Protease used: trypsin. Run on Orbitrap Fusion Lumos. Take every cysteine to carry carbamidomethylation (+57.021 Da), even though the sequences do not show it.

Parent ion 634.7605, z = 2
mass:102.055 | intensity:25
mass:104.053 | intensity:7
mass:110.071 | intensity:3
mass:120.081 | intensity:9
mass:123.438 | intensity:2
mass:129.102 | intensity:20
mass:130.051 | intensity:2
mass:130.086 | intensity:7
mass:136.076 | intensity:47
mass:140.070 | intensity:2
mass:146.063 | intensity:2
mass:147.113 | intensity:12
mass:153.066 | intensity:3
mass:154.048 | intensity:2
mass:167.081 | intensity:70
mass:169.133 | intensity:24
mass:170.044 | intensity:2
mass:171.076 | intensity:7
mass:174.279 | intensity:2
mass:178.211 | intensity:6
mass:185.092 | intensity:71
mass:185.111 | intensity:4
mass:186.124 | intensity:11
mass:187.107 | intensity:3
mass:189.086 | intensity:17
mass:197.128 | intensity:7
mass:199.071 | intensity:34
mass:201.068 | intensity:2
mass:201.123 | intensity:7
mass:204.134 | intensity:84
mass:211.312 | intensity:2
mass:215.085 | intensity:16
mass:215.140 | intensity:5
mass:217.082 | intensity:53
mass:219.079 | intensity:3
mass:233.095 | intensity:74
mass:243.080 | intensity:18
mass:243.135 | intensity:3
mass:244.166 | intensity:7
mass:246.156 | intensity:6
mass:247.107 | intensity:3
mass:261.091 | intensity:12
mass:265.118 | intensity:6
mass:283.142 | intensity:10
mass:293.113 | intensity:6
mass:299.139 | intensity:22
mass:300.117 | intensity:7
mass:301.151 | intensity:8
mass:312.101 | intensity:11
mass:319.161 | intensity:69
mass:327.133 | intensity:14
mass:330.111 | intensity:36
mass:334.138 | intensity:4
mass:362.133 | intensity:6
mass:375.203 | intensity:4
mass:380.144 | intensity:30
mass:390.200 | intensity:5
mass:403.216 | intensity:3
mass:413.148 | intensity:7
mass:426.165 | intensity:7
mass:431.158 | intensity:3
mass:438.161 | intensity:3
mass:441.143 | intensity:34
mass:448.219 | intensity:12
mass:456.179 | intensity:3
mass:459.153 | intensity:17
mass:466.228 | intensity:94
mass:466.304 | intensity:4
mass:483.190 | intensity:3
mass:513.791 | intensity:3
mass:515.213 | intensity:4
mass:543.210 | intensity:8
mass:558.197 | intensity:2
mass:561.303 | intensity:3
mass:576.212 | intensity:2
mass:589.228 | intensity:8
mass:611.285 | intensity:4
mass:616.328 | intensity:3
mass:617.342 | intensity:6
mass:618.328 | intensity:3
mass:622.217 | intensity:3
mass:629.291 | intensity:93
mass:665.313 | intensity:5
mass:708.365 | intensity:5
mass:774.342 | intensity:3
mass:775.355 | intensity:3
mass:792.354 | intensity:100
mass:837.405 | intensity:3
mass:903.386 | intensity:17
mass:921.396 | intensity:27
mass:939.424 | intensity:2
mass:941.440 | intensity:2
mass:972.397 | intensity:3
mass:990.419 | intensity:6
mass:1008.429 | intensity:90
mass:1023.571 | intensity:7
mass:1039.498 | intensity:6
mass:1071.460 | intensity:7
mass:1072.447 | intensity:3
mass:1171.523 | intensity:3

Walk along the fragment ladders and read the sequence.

The 2+ precursor ion, m/z 634.7605, has neutral mass 1267.506 Da.

Beginning at water plus a proton (19.018), read the y ions from the C-terminus:
y1 147.113: +128.095 = K
y2 204.134: +57.021 = G
y3 319.161: +115.027 = D
y4 466.228: +147.067 = F
y5 629.291: +163.063 = Y
y6 792.354: +163.063 = Y
y7 921.396: +129.042 = E
y8 1008.429: +87.033 = S
Between the last y ion and the whole peptide (MH+): 260.08 = maybe E + M; order not shown

Together the steps give [gap 260.08]SEYYFDGK, with each open stretch written as its mass.

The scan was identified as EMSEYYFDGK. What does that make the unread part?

Gap 260.08 -> EM (260.083)
Its calculated mass is 1267.507 Da, and the precursor gives 1267.506.

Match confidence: confident, 99%
Peak labels:
* 147.11 = y1
* 204.13 = y2
* 319.16 = y3
* 466.23 = y4
* 629.29 = y5
* 792.35 = y6
* 921.40 = y7
* 1008.43 = y8
* 261.09 = b2
* 129.10 = y1-18
* 130.09 = y1-17
* 186.12 = y2-18
* 187.11 = y2-17
* 301.15 = y3-18
* 448.22 = y4-18
* 611.29 = y5-18
* 774.34 = y6-18
* 903.39 = y7-18
* 990.42 = y8-18
* 243.08 = b2-18
* 330.11 = b3-18
* 459.15 = b4-18
* 622.22 = b5-18
* 102.06 = a1
* 233.10 = a2
* 189.09 = int(SE-28)
* 199.07 = int(SE-18)
* 201.07 = int(MS-18)
* 217.08 = int(SE)
* 219.08 = int(MS)
* 265.12 = int(EY-28)
* 293.11 = int(EY)
* 299.14 = int(YY-28)
* 327.13 = int(YY)
* 362.13 = int(SEY-18)
* 380.14 = int(SEY)
* 426.17 = int(YFD)
* 438.16 = int(EYY-18)
* 456.18 = int(EYY)
* 483.19 = int(YFDG)
* 543.21 = int(SEYY)
* 589.23 = int(YYFD)
* 104.05 = imm. M
* 120.08 = imm. F
* 136.08 = imm. Y